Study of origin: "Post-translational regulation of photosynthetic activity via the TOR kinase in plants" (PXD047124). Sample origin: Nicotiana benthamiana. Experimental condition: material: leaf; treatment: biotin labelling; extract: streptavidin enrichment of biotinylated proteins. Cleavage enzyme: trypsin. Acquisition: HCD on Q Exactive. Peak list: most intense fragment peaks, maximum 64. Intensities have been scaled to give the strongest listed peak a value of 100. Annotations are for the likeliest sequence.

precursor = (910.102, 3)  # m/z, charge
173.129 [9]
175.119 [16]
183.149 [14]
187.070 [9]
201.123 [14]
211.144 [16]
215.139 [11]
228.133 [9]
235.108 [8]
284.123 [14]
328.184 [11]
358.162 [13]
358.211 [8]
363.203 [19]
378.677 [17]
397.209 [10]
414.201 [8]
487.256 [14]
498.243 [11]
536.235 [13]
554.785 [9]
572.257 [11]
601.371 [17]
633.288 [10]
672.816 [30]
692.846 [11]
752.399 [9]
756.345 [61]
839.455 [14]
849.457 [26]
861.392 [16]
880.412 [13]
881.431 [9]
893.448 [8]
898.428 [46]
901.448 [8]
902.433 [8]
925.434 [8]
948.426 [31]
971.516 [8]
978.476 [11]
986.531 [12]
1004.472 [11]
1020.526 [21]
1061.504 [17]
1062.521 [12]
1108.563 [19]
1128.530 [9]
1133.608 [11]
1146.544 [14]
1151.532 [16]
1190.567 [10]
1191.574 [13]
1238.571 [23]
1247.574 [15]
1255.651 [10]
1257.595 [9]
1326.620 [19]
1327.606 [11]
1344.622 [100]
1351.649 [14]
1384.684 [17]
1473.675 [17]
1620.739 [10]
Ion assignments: y1 +R = 175.119, y6 = 861.392, y7 +S = 948.426, y8 +L = 1061.504, y9 +E = 1190.567, y10 +G = 1247.574, y11 +P = 1344.622, y11++ = 672.816, y12 +E = 1473.675, y13 +F = 1620.739, b4 = 536.235, b5 +P = 633.288, b7++ +PP = 414.201, b8 +A = 898.428, b9++ +P = 498.243, b10 +L = 1108.563, b10++ = 554.785, b11 +F = 1255.651, b12 +E = 1384.684, b12++ = 692.846, y5-H2O = 756.345, y5-H2O++ = 378.677, y11-H2O = 1326.620, y11-NH3 = 1327.606, b8-H2O = 880.412, int(LS-CO) = 173.129, int(PL-CO) = 183.149, int(GE) = 187.070, int(LS) = 201.123, int(PL) = 211.144, int(SF) = 235.108, int(EPG) = 284.123, int(PLF) = 358.211, int(PPPA) = 363.203, int(PGEL) = 397.209, int(PLFE) = 487.256, y9 M+1 = 1191.574
Peptide call: DYKEPPPAPLFEPGELSSW[Oxidation]SFYR [likely]